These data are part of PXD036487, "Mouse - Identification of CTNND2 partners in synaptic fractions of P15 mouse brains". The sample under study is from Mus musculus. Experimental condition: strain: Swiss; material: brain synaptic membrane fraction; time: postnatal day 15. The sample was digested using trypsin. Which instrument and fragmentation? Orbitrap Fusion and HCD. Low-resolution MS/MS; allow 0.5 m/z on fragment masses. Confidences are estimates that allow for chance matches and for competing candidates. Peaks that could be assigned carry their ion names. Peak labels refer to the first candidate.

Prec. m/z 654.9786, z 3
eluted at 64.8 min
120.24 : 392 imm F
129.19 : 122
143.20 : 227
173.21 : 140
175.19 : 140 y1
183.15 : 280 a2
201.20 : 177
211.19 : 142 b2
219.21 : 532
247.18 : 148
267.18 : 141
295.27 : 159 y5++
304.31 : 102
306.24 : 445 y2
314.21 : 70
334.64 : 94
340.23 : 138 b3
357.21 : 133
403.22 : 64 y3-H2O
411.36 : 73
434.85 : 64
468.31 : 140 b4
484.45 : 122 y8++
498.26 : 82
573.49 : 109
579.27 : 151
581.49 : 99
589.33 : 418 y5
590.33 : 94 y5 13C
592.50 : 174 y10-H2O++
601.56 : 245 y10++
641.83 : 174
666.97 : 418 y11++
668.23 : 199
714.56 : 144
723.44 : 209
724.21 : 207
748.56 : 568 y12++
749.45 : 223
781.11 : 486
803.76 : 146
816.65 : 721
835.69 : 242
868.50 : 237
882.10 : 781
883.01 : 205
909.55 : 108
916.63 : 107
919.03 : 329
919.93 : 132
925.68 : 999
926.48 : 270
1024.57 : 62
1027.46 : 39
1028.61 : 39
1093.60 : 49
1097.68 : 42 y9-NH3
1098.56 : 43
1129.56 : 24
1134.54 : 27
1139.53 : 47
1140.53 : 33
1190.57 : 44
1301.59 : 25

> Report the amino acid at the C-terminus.
R (arginine).

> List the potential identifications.
* (-17.03)-QVEQYMSFHKLPADMR, probability 99%